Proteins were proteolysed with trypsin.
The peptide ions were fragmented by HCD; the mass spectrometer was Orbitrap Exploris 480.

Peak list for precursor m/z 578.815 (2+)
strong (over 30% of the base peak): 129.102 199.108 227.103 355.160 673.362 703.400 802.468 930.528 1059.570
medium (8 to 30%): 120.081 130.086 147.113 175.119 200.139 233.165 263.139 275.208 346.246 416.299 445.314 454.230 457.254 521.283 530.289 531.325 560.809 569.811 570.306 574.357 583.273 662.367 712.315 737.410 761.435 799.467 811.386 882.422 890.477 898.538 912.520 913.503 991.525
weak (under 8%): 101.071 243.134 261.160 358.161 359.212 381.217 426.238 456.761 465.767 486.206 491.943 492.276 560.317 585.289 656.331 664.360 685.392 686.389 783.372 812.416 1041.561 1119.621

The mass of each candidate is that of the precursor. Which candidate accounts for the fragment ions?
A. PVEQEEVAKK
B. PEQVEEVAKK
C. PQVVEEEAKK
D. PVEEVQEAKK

Answer B: PEQVEEVAKK. b and y ions matched: 13 for A, 18 for B, 7 for C and 7 for D.

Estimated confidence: high
Peak assignments:
147.113,y1
275.208,y2
346.246,y3
445.314,y4
574.357,y5
703.400,y6
802.468,y7
930.528,y8
465.767,y8(2+)
1059.570,y9
530.289,y9(2+)
227.103,b2
355.160,b3
454.230,b4
583.273,b5
712.315,b6
811.386,b7
882.422,b8
129.102,y1-H2O
130.086,y1-NH3
685.392,y6-H2O
912.520,y8-H2O
913.503,y8-NH3
456.761,y8-H2O(2+)
457.254,y8-NH3(2+)
1041.561,y9-H2O
521.283,y9-H2O(2+)
199.108,a2
426.238,a4
569.811,prec-H2O(2+)
570.306,prec-NH3(2+)
200.139,internal AK
358.161,internal VEE
101.071,Imm-Q